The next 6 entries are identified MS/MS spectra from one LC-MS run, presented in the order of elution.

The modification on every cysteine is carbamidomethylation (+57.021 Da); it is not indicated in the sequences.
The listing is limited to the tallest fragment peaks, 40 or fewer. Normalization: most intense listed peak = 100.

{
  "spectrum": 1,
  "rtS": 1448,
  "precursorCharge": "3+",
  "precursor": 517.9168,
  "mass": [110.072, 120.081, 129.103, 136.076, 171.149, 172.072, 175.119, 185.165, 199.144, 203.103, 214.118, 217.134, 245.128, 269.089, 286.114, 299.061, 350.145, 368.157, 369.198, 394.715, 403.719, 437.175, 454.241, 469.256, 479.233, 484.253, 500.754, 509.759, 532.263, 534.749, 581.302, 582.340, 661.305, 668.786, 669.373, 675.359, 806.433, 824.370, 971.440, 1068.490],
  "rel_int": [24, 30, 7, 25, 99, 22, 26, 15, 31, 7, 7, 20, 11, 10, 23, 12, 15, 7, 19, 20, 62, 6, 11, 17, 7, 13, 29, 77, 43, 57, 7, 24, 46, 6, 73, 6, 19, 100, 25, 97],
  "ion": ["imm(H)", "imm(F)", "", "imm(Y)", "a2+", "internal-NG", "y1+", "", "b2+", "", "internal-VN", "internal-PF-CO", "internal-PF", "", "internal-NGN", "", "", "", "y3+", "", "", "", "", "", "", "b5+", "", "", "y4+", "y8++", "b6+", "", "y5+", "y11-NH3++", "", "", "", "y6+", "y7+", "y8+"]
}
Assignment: VVNGNPFYEYGHR
Probability correct: 99%
Monoisotopic mass: 1550.7266 Da
Intensity explained: 63%
Neutral mass: 1550.729 Da

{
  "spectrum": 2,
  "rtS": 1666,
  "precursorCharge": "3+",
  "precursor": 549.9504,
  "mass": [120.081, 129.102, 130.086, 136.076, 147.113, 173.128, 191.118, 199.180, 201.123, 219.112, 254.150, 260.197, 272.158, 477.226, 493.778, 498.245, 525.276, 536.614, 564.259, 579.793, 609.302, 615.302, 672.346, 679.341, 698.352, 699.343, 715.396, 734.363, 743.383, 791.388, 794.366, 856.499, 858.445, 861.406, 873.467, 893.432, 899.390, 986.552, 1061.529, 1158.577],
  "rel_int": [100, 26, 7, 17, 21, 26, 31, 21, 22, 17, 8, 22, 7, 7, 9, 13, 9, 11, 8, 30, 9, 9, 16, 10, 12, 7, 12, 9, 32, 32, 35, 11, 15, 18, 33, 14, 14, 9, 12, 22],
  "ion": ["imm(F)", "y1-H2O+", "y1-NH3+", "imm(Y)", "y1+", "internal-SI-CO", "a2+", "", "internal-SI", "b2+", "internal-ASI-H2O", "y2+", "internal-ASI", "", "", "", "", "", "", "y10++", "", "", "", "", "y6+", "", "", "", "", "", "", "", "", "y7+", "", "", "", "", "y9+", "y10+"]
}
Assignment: FASIAPSIYGHEDIK
Probability correct: 99%
Monoisotopic mass: 1646.8304 Da
Intensity explained: 54%
Neutral mass: 1646.829 Da

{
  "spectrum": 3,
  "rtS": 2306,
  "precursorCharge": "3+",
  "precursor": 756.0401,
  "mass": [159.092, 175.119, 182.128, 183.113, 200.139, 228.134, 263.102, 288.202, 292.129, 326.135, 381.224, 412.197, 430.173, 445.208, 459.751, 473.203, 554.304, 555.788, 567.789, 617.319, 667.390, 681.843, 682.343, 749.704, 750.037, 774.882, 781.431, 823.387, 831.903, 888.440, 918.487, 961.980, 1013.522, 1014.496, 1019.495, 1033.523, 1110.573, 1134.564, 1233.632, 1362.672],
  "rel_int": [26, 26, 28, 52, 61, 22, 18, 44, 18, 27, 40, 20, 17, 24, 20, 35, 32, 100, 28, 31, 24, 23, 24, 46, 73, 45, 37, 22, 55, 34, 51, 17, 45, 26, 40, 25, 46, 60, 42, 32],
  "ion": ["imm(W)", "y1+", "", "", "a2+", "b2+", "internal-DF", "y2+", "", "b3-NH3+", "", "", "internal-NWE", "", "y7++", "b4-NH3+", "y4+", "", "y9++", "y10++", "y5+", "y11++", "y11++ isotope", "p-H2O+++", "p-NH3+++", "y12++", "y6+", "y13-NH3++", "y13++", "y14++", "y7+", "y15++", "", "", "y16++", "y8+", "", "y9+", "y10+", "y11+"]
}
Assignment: QVDFLNWEVTDHNLHELR with an M+1 precursor
Probability correct: 90%
Monoisotopic mass: 2264.0974 Da
Intensity explained: 72%
Neutral mass: 2265.098 Da (M+1 peak)

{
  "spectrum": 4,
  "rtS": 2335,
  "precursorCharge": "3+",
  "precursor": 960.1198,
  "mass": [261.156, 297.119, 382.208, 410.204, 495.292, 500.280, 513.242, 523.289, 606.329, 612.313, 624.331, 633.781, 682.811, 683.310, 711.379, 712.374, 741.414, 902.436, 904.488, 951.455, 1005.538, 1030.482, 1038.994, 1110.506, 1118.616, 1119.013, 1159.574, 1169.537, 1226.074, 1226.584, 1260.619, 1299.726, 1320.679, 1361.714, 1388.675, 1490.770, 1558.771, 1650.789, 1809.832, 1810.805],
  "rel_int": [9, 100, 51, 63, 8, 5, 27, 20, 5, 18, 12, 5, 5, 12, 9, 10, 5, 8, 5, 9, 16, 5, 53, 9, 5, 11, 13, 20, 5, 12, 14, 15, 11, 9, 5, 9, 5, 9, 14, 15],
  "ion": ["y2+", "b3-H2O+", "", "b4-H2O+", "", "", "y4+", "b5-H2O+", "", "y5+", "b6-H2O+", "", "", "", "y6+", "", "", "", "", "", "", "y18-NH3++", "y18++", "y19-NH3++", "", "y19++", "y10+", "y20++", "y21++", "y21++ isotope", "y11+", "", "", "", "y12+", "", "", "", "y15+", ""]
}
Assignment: Q[Deamidated]GQIITCPAVCNFQTGEYVVVHDNK
Probability correct: 95%
Monoisotopic mass: 2877.3426 Da
Intensity explained: 66%
Neutral mass: 2877.338 Da

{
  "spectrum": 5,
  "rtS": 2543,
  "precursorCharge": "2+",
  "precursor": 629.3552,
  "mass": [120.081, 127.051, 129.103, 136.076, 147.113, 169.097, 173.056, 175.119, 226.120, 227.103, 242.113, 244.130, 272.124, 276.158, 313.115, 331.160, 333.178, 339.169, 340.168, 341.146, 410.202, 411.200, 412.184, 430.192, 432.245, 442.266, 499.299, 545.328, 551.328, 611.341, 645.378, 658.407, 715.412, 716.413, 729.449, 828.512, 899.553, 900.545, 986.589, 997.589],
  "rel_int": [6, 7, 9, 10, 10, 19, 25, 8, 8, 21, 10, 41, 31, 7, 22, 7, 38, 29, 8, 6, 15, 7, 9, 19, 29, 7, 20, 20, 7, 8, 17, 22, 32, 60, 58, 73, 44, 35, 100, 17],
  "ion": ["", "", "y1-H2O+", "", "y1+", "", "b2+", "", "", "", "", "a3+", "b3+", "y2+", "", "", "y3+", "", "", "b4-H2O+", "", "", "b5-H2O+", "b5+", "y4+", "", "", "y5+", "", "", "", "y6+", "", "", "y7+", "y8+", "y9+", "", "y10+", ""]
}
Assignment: N[Deamidated]GVSAVALLVGEK
Probability correct: 99%
Monoisotopic mass: 1256.6976 Da
Intensity explained: 59%
Neutral mass: 1256.696 Da

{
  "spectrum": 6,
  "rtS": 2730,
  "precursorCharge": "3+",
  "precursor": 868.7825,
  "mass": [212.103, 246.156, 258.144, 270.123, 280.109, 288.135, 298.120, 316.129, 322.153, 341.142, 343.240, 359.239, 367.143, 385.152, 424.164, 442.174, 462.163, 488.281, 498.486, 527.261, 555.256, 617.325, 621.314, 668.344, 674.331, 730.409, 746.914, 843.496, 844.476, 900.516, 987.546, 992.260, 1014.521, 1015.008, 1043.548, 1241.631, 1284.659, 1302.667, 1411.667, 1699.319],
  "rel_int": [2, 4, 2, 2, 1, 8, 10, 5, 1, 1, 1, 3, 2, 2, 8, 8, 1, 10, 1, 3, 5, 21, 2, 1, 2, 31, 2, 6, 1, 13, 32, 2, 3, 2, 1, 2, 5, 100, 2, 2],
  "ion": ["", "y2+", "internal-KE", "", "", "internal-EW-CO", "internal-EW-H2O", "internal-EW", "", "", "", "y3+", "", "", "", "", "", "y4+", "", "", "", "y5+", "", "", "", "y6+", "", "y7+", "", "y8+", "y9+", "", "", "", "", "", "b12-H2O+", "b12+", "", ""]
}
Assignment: [Acetyl]-DGSLTGANLFRKEWSGLLEELAR
Probability correct: 90%
Monoisotopic mass: 2603.3344 Da
Intensity explained: 80%
Neutral mass: 2603.326 Da

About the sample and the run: Taxon: Homo sapiens. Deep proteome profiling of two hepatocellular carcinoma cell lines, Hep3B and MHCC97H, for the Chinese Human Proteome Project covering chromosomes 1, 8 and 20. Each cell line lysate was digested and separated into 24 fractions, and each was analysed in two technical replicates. The sample: run type: fraction series; strain: MHCC97H; material: cells; health: hepatocellular carcinoma; method: Q Exactive, data-dependent LC-MS/MS; fraction: fraction 8. The data were collected using HCD fragmentation.